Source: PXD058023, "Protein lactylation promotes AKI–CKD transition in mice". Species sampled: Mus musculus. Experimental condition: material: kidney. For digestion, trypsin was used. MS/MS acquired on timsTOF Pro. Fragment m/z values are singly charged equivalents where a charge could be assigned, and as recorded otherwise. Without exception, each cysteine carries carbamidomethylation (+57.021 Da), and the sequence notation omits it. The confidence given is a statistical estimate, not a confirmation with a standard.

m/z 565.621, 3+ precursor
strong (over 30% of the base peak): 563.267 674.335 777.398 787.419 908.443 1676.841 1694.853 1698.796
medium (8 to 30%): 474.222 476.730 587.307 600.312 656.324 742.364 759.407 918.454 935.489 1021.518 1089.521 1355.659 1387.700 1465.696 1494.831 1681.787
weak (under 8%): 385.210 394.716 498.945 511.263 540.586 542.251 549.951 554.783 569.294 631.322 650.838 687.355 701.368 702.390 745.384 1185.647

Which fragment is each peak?
ion	m/z
y6	777.398
parent	1694.853
b7	787.419
y7	908.443
b6	674.335
y5	563.267
b8	918.454
b6-H2O	656.324
b5	587.307
b4	474.222
y8	1021.518
b7-H2O++	385.210
b10++	631.322
y9++	554.783
y8++	511.263
b5-H2O	569.294

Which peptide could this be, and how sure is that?
KEESISLMK[+86.0368]ETEGK
Chance of being right: 90%

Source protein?
Structural maintenance of chromosomes protein 3 (Smc3, Q9CW03), residues 172 to 185.

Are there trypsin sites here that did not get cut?
1 left uncut: after K1.

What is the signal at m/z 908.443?
For m/z 908.443, the assignment is y7: the last 7 residues (MKETEGK), charge 1+.